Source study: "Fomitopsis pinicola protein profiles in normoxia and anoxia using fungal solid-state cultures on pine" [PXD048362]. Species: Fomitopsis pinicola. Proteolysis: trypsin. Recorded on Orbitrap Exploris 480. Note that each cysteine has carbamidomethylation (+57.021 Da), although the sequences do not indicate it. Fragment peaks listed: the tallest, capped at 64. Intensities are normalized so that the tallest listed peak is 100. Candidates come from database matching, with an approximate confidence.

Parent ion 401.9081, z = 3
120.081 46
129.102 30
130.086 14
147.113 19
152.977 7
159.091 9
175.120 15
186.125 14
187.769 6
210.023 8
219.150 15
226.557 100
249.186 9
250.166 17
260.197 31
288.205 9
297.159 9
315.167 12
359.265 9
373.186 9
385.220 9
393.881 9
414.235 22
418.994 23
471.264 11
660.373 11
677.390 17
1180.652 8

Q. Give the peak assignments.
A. 120.081 F immonium; 129.102 y1-18; 130.086 y1-17; 147.113 y1; 186.125 b2; 260.197 y2; 297.159 b3-18; 315.167 b3; 359.265 y3; 414.235 b4; 660.373 y6-17

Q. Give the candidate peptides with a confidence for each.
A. GKEVIGNFVLK
Est. probability: 99%
Competing matches: none found